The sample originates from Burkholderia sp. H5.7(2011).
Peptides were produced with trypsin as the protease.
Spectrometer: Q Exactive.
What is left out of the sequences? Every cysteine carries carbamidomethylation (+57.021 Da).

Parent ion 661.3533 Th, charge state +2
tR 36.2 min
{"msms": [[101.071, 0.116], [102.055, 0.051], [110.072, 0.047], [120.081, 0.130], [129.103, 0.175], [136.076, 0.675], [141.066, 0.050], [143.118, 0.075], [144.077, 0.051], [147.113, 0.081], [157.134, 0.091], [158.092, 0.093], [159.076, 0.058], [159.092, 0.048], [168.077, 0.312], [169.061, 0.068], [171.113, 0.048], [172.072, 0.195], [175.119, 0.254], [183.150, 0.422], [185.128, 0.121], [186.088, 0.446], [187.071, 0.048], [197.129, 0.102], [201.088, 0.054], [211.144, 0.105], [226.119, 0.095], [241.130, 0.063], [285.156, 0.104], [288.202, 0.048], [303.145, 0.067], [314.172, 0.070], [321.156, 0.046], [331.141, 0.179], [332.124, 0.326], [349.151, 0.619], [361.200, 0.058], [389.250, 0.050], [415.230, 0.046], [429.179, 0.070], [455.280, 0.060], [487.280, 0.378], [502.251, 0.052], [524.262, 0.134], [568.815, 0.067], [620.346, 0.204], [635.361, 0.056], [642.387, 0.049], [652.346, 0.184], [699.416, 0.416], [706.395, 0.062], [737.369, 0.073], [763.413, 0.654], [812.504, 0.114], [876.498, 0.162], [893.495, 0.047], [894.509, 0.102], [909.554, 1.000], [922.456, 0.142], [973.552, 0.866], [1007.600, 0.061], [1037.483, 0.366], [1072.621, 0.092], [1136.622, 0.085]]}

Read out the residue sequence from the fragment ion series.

Charge 2+ and m/z 661.3533 put the neutral mass of the precursor at 1320.692 Da.

y series, C-terminal end first, starting from the mass of water plus a proton (19.018):
y1 175.119: +156.101 = R
y2 288.202: +113.083 = L/I
y3 389.250: +101.048 = T
y5 635.361: +246.111 = maybe M(+15.99) + V; order not shown
y6 706.395: +71.034 = A
y7 763.413: +57.018 = G
y8 876.498: +113.085 = L/I
y9 973.552: +97.054 = P
y10 1136.622: +163.070 = Y
From the final y ion to the full peptide (MH+): 185.08 = maybe A + N, or G + Q; order not shown

b-ion ladder, read starting at the N-terminus, from a single proton (1.007):
b2 186.088: +185.081 = maybe A + N, or G + Q; order not shown
b3 349.151: +163.063 = Y

These steps get as far as <185.081>YPLGA<246.111>TLR, leaving the gaps open. I and L are not distinguished.

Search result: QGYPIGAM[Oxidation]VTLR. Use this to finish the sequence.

QG accounts for the 185.081 gap (calc. 185.080).
M[Oxidation]V accounts for the 246.111 gap (calc. 246.104).
Calculated mass 1320.686 Da; observed 1320.692 Da.

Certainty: high
Matched peaks:
- 101.071: a1
- 136.076: immonium Y
- 143.118: internal IG-CO
- 158.092: a2
- 168.077: b2-H2O
- 169.061: b2-NH3
- 171.113: internal IG
- 175.119: y1
- 183.150: internal PI-CO
- 186.088: b2
- 211.144: internal PI
- 288.202: y2
- 321.156: a3
- 331.141: b3-H2O
- 332.124: b3-NH3
- 349.151: b3
- 389.250: y3
- 429.179: b4-NH3
- 455.280: y9-CH4SO++
- 487.280: y9++
- 568.815: y10++
- 635.361: y5
- 652.346: parent-H2O++
- 699.416: y7-CH4SO
- 706.395: y6
- 763.413: y7
- 812.504: y8-CH4SO
- 876.498: y8
- 909.554: y9-CH4SO
- 973.552: y9
- 1072.621: y10-CH4SO
- 1136.622: y10